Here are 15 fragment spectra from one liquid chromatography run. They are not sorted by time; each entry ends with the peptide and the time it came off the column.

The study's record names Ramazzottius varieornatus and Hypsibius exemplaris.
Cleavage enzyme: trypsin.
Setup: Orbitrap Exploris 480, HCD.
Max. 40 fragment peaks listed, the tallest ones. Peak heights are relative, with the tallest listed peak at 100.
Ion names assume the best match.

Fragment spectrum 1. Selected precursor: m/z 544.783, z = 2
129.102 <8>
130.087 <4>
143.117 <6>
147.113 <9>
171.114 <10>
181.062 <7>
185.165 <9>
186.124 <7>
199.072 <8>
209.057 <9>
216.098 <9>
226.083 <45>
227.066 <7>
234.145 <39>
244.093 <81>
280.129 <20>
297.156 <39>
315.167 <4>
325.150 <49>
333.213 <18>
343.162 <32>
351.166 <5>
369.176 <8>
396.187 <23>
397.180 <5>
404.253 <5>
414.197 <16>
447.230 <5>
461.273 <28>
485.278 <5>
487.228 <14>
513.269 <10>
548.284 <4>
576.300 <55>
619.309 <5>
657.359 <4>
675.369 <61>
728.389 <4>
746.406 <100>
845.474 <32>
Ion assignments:
y1+ +K	147.113
y2+ +S	234.145
y3+ +V	333.213
y4+ +A	404.253
y5+ +G	461.273
y6+ +D	576.300
y7+ +V	675.369
y8+ +A	746.406
y9+ +V	845.474
b2+ +EN	244.093
b3+ +V	343.162
b4+ +A	414.197
b5+ +V	513.269
y1-H2O+	129.102
y1-NH3+	130.087
y7-H2O+	657.359
y8-H2O+	728.389
b2-H2O+	226.083
b2-NH3+	227.066
b3-H2O+	325.150
b4-H2O+	396.187
a2+	216.098
a3+	315.167
internal VA-CO	143.117
internal VA	171.114
Shortlist:
  ENVAVDGAVSK (0.99)
Elution time: 34.0 minutes

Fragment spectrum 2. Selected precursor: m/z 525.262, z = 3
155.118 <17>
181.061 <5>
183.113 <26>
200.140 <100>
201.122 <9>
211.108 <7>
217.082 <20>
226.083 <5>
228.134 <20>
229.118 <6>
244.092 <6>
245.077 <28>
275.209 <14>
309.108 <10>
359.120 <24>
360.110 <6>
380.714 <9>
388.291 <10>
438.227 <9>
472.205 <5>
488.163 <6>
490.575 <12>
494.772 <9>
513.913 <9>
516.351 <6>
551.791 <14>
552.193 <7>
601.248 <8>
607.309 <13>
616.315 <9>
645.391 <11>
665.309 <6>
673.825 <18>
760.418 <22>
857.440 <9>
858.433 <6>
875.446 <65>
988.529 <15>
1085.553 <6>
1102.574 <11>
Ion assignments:
y2+ +KK	275.209
y3+ +L	388.291
y4+ +Q	516.351
y5+ +E	645.391
y6+ +D	760.418
y6++	380.714
y7+ +D	875.446
y7++	438.227
y8+ +I	988.529
y8++	494.772
y9+ +N	1102.574
y9++	551.791
y10++ +E	616.315
y11++ +D	673.825
b2+ +NL	228.134
b4+ +DE	472.205
y7-H2O+	857.440
y9-NH3+	1085.553
y10-H2O++	607.309
y11-NH3++	665.309
b2-NH3+	211.108
a2+	200.140
internal LD-CO	201.122
internal DE-CO	217.082
internal EN-H2O	226.083
internal LD	229.118
internal EN	244.092
internal DE	245.077
internal DEN	359.120
internal DDEQ	488.163
Shortlist:
  NLDENIDDEQLKK (0.99)
Elution time: 46.5 minutes

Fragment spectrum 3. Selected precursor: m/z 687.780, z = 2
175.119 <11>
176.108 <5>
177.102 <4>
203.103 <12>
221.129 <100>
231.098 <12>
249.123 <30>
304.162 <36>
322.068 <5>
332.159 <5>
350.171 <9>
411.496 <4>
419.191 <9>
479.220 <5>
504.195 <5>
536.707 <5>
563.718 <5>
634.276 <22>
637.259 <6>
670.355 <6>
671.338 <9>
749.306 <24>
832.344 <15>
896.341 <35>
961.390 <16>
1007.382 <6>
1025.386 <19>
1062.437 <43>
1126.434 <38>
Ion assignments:
y1+ +R	175.119
y2+ +E	304.162
y3+ +D	419.191
y5+ +SQ	634.276
y6+ +D	749.306
y7+ +M[Oxidation]	896.341
y8+ +E	1025.386
y9+ +T	1126.434
y9++	563.718
y10++ +F	637.259
b2+ +TF	249.123
b3+ +T	350.171
b4+ +E	479.220
y7-CH4SO+	832.344
y8-CH4SO+	961.390
y8-H2O+	1007.382
y8-H2O++	504.195
y9-CH4SO+	1062.437
b3-H2O+	332.159
a2+	221.129
internal TE-CO	203.103
internal TE	231.098
Shortlist:
  TFTEM[Oxidation]DSQDER (0.99)
Elution time: 31.1 minutes

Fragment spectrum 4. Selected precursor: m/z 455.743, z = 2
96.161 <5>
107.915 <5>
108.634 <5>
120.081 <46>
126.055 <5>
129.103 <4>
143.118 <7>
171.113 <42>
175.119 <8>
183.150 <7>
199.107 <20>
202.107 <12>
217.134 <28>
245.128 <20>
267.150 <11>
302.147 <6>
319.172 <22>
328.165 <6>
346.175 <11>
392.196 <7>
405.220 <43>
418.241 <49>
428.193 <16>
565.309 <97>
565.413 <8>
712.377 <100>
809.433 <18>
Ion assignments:
y1+ +R	175.119
y3+ +GS	319.172
y4+ +V	418.241
y5+ +F	565.309
y6+ +F	712.377
y7+ +P	809.433
y7++	405.220
b2+ +TP	199.107
b3+ +F	346.175
y3-NH3+	302.147
b3-H2O+	328.165
a2+	171.113
internal PF-CO	217.134
internal PF	245.128
internal PFF	392.196
F immonium	120.081
Shortlist:
  TPFFVGSR (0.99)
Elution time: 62.8 minutes

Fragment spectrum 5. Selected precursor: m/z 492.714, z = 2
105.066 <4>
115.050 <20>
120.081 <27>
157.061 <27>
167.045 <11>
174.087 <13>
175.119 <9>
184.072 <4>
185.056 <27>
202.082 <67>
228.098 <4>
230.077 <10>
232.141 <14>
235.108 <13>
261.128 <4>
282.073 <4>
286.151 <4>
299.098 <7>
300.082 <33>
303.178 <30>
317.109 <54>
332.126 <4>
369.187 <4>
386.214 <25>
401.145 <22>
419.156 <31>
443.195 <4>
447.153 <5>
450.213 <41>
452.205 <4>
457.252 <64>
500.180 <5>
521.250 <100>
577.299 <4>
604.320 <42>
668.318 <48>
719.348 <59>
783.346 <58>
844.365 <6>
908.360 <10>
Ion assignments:
y1+ +R	175.119
y2+ +G	232.141
y3+ +A	303.178
y4+ +M[Oxidation]	450.213
y5+ +A	521.250
y5++	261.128
y6+ +F	668.318
y7+ +D	783.346
b2+ +SN	202.082
b3+ +D	317.109
y3-NH3+	286.151
y4-CH4SO+	386.214
y5-CH4SO+	457.252
y6-CH4SO+	604.320
y7-CH4SO+	719.348
b2-H2O+	184.072
b2-NH3+	185.056
b3-H2O+	299.098
b3-NH3+	300.082
b4-NH3+	447.153
a2+	174.087
internal ND	230.077
F immonium	120.081
Shortlist:
  SNDFAM[Oxidation]AGR (0.99)
Elution time: 29.7 minutes

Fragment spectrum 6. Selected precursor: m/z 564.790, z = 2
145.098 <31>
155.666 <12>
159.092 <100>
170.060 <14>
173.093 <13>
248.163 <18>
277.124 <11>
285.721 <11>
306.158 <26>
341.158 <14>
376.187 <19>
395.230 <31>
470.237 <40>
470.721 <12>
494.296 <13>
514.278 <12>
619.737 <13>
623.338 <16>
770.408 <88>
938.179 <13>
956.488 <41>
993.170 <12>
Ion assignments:
y2+ +TK	248.163
y3+ +F	395.230
y4+ +V	494.296
y5+ +E	623.338
y6+ +F	770.408
y7+ +W	956.488
b2+ +AT	173.093
y7-NH3++	470.237
b3-H2O+	341.158
a2+	145.098
internal FEV	376.187
W immonium	159.092
Shortlist:
  ATWFEVFTK (0.99)
Elution time: 104.8 minutes

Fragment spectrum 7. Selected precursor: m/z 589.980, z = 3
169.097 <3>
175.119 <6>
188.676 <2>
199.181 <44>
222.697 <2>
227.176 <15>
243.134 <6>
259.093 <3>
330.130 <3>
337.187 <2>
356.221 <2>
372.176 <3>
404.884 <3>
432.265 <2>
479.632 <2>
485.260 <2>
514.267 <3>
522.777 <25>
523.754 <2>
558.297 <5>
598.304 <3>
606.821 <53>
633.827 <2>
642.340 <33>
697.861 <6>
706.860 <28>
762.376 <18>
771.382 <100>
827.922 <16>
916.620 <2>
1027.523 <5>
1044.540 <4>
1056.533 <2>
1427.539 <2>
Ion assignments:
y1+ +R	175.119
y3+ +TR	432.265
y9+	1044.540
y9++	522.777
y10++ +A	558.297
y11++ +P	606.821
y12++ +A	642.340
y13++ +E	706.860
y14++ +E	771.382
y15++ +I	827.922
b2+ +II	227.176
b3+ +E	356.221
b4+ +E	485.260
y9-NH3+	1027.523
y9-NH3++	514.267
y11-NH3++	598.304
y12-NH3++	633.827
y13-H2O++	697.861
y14-H2O++	762.376
a2+	199.181
internal AP	169.097
internal IE	243.134
internal EE	259.093
internal EEA	330.130
internal APAP	337.187
internal IEE	372.176
Shortlist:
  IIEEAPAPGISEETRR (0.99)
Elution time: 49.7 minutes

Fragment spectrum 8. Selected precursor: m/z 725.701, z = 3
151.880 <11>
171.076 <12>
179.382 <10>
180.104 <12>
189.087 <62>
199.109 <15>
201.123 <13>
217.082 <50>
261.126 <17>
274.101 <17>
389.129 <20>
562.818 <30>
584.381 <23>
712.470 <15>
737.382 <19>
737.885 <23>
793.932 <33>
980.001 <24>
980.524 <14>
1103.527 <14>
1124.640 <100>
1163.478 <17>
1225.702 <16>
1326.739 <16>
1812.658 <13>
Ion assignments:
y5+	584.381
y6+ +K	712.470
y10+	1124.640
y10++	562.818
y11+ +T	1225.702
y12+ +T	1326.739
y13++ +M[Oxidation]	737.382
y14++ +L	793.932
y18++	980.001
b2+ +SE	217.082
b3+ +G	274.101
b4+ +D	389.129
a2+	189.087
internal TP	199.109
internal TV	201.123
internal LM[Oxidation]	261.126
y13++ isotope	737.885
Shortlist:
  SEGDTVLM[Oxidation]TTPEADKPIVQK (0.99)
Elution time: 64.7 minutes

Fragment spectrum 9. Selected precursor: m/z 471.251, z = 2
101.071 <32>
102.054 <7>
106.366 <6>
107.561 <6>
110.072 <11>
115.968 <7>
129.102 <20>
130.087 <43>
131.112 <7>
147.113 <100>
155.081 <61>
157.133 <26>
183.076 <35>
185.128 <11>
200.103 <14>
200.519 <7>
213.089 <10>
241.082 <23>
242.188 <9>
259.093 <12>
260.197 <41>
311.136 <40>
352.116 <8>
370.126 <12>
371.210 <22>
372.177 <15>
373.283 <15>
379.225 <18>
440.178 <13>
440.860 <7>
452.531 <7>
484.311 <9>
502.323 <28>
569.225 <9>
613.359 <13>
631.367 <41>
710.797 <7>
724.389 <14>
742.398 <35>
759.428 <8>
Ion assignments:
y1+ +K	147.113
y2+ +I	260.197
y3+ +L	373.283
y4+ +E	502.323
y5+ +E	631.367
y6+ +Q	759.428
b2+ +[Gln->pyro-Glu]-QA	183.076
b3+ +Q	311.136
b4+ +E	440.178
b5+ +E	569.225
y1-H2O+	129.102
y1-NH3+	130.087
y2-H2O+	242.188
y4-H2O+	484.311
y5-H2O+	613.359
y6-NH3+	742.398
y6-H2O++	371.210
a2+	155.081
internal AQ	200.103
internal EE-H2O	241.082
internal EE	259.093
internal EEL	372.177
Q immonium	101.071
E immonium	102.054
Shortlist:
  [Gln->pyro-Glu]-QAQEELIK (0.99)
Elution time: 63.5 minutes

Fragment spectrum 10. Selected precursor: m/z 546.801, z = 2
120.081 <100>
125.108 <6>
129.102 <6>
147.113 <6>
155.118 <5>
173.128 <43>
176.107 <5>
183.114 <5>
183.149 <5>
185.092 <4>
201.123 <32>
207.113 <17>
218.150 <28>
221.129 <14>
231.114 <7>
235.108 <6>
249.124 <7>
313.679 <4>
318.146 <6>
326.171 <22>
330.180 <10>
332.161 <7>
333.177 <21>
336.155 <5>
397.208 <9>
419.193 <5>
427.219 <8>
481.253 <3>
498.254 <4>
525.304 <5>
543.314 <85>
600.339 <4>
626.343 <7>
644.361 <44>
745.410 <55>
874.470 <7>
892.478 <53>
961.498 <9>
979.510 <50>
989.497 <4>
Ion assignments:
y1+ +K	147.113
y2+ +A	218.150
y3+ +D	333.177
y5+ +PI	543.314
y6+ +T	644.361
y7+ +T	745.410
y8+ +F	892.478
y9+ +S	979.510
b2+ +LS	201.123
y1-H2O+	129.102
y5-H2O+	525.304
y6-H2O++	313.679
y8-H2O+	874.470
y9-H2O+	961.498
y9-H2O++	481.253
b2-H2O+	183.114
b3-H2O+	330.180
a2+	173.128
internal SF-CO	207.113
internal FT-CO	221.129
internal FT-H2O	231.114
internal SF	235.108
internal FT	249.124
internal SFT-H2O	318.146
internal PID	326.171
internal SFT	336.155
internal PIDA	397.208
internal TPID	427.219
F immonium	120.081
Shortlist:
  LSFTTPIDAK (0.99)
Elution time: 72.4 minutes

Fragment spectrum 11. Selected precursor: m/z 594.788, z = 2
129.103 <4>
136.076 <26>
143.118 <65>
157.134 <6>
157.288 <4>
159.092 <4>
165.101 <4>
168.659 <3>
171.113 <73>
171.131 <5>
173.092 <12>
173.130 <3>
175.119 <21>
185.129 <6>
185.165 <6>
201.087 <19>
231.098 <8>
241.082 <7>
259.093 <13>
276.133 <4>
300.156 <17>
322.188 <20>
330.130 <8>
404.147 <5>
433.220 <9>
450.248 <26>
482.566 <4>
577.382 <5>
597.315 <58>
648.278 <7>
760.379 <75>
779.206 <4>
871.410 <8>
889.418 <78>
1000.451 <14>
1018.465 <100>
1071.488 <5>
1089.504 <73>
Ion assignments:
y1+ +R	175.119
y2+ +F	322.188
y3+ +Q	450.248
y4+ +F	597.315
y5+ +Y	760.379
y6+ +E	889.418
y7+ +E	1018.465
y8+ +A	1089.504
b2+ +VA	171.113
b3+ +E	300.156
y3-NH3+	433.220
y6-H2O+	871.410
y7-H2O+	1000.451
y8-H2O+	1071.488
a2+	143.118
internal AE-CO	173.092
internal AE	201.087
internal EE-CO	231.098
internal EE-H2O	241.082
internal EE	259.093
internal FQ	276.133
internal AEE	330.130
Y immonium	136.076
Shortlist:
  VAEEYFQFR (0.99)
Elution time: 78.1 minutes

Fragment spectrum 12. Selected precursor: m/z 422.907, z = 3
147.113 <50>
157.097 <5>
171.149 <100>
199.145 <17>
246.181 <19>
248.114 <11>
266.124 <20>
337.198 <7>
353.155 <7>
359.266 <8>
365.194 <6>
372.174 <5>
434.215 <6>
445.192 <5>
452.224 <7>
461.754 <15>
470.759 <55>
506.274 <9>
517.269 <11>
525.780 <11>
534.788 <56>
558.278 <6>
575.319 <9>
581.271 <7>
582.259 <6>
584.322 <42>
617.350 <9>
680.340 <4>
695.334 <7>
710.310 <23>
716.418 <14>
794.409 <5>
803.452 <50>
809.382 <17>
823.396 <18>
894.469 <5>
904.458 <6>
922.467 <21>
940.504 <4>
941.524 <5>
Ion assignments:
y1+ +K	147.113
y2+ +V	246.181
y3+ +L	359.266
y5+ +EE	617.350
y6+ +V	716.418
y7+ +S	803.452
y8+ +H	940.504
y8++	470.759
y9++ +A	506.274
y10++ +G	534.788
y11++ +V	584.322
b2+ +VV	199.145
y8-H2O++	461.754
y10-H2O++	525.780
y11-H2O++	575.319
a2+	171.149
internal VG	157.097
internal GAH	266.124
internal GAHS	353.155
internal VGAH	365.194
internal EEL	372.174
internal SVEE	445.192
Shortlist:
  VVGAHSVEELVK (0.99)
Elution time: 52.9 minutes

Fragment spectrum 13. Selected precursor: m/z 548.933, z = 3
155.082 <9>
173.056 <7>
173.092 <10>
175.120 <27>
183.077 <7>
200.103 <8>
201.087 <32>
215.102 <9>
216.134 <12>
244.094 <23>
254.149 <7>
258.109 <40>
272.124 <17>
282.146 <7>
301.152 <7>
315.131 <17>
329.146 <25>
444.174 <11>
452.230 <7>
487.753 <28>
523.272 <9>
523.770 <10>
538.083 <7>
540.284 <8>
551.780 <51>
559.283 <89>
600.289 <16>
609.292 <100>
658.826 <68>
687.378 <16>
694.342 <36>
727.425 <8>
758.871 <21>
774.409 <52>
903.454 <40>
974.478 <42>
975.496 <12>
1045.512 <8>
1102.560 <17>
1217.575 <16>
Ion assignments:
y1+ +R	175.120
y5+	559.283
y6+ +K	687.378
y7+ +S	774.409
y8+ +E	903.454
y8++	452.230
y9+ +A	974.478
y9++	487.753
y10++ +A	523.272
y11+ +G	1102.560
y11++	551.780
y12+ +D	1217.575
y12++	609.292
y13++ +V	658.826
y14++ +A	694.342
y15++ +E	758.871
b3+ +GAE	258.109
b4+ +A	329.146
y12-H2O++	600.289
a4+	301.152
internal AT-H2O	155.082
internal DG	173.056
internal AT	173.092
internal AE-H2O	183.077
internal GAA	200.103
internal AE	201.087
internal VD	215.102
internal SK	216.134
internal DGA	244.094
internal AEA	272.124
internal DGAA	315.131
y10++ isotope	523.770
Shortlist:
  GAEAVDGAAESKPATDR (0.99)
Elution time: 26.7 minutes

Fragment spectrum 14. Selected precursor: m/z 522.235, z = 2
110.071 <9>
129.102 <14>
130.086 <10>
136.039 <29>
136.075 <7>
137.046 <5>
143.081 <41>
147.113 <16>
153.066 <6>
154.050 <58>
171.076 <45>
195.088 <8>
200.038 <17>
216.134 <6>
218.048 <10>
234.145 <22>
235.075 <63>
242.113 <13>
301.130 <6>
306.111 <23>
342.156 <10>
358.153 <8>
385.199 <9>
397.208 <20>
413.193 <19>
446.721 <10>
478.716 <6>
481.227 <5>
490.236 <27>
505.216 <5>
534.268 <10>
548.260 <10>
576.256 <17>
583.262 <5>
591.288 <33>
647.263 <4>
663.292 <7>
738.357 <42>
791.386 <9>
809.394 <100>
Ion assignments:
y1+ +K	147.113
y2+ +S	234.145
y3+ +Y	397.208
y4+ +H	534.268
y5+ +G	591.288
y6+ +F	738.357
y7+ +A	809.394
y8++ +M[Oxidation]	478.716
b2+ +SM[Oxidation]	235.075
b3+ +A	306.111
b6+ +FGH	647.263
y1-H2O+	129.102
y1-NH3+	130.086
y2-H2O+	216.134
y7-H2O+	791.386
y8-CH4SO++	446.721
b2-CH4SO+	171.076
b3-CH4SO+	242.113
b6-CH4SO+	583.262
p-CH4SO++	490.236
internal GH	195.088
internal HY	301.130
internal FGH	342.156
internal GHY	358.153
internal AFGH	413.193
internal FGHY	505.216
H immonium	110.071
Y immonium	136.075
Shortlist:
  SM[Oxidation]AFGHYSK (0.99)
Elution time: 23.0 minutes

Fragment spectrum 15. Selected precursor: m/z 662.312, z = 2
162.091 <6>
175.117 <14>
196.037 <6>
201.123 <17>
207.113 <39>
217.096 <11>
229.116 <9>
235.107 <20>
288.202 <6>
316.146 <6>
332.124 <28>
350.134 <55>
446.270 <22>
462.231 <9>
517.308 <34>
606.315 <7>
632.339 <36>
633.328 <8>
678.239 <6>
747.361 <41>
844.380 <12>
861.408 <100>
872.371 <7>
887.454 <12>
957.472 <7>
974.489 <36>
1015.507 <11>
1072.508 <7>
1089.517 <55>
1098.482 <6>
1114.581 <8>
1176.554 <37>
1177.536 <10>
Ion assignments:
y1+ +R	175.117
y2+ +L	288.202
y4+ +SA	446.270
y5+ +A	517.308
y6+ +D	632.339
y7+ +D	747.361
y8+ +N	861.408
y9+ +L	974.489
y10+ +D	1089.517
y11+ +S	1176.554
b2+ +FS	235.107
b3+ +D	350.134
y8-NH3+	844.380
y9-NH3+	957.472
y10-NH3+	1072.508
b2-H2O+	217.096
b3-H2O+	332.124
a2+	207.113
internal DL-CO	201.123
internal DL	229.116
Shortlist:
  FSDLNDDASALR (0.99)
Elution time: 64.7 minutes